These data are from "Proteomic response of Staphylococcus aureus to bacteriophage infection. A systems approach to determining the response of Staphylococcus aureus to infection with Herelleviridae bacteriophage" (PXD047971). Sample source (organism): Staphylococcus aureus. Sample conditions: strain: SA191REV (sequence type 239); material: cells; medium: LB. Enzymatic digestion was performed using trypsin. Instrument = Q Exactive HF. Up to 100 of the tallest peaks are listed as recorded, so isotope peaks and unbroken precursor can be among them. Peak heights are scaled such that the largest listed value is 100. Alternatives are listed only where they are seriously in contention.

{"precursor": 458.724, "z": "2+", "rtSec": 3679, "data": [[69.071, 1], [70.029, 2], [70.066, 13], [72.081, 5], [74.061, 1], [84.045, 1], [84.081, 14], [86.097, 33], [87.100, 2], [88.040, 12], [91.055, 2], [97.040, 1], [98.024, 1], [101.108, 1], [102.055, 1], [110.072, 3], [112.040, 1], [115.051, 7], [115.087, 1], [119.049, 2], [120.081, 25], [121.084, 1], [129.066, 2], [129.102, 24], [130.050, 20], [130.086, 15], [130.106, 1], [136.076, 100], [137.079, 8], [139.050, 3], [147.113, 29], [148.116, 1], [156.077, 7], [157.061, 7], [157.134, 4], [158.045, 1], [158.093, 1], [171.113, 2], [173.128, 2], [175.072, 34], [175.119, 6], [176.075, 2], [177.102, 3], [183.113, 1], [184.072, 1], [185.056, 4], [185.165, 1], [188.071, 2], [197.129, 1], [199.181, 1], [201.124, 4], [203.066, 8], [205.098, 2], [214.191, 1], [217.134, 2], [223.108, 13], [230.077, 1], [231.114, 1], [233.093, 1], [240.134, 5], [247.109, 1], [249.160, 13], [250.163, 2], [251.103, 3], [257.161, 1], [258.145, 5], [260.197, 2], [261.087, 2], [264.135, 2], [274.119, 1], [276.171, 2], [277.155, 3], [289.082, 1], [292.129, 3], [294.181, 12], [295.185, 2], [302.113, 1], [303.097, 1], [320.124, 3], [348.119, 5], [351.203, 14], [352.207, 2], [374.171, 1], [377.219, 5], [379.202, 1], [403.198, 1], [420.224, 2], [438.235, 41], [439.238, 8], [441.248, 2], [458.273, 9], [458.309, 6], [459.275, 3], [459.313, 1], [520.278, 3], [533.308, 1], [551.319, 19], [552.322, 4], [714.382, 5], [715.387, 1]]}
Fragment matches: imm(Y) = 136.076; y4 = 438.235; a2 = 175.072; imm(L/I) = 86.097; y1 = 147.113; imm(F) = 120.081; y1-H2O = 129.102; y5 = 551.319; y1-NH3 = 130.086; imm(K-NH3) = 84.081; y3 = 351.203; internal SY-CO = 223.108; y2 = 294.181; a1 = 88.040; b2 = 203.066; y4 iso1 = 439.238; imm(Y) iso1 = 137.079; internal ISG-H2O = 240.134; b3-H2O = 348.119; y6 = 714.382; internal ISG = 258.145; internal IS = 201.124; y5 iso1 = 552.322; b2-H2O = 185.056; y2-NH3 = 277.155; internal SGF = 292.129; internal GF-CO = 177.102; internal SY = 251.103; y2-H2O = 276.171; internal IS-CO = 173.128; imm(L/I) iso1 = 87.100; y4-H2O = 420.224; y3 iso1 = 352.207; internal GF = 205.098; a2 iso1 = 176.075; y2 iso1 = 295.185; y6 iso1 = 715.387; imm(F) iso1 = 121.084; y5-H2O = 533.308; y1 iso1 = 148.116; internal SGF-H2O = 274.119; y1-H2O iso1 = 130.106; internal SY-H2O = 233.093; internal IS-H2O = 183.113; imm(K) = 101.108
Rank 1: DSYISGFK - confident
Formula: C42H61N9O14 | Theoretical neutral mass: 915.4338 Da | Matched intensity: 73% | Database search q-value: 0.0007 | Measured neutral mass: 915.433 Da | Order not fixed by the main ion series: D1-S2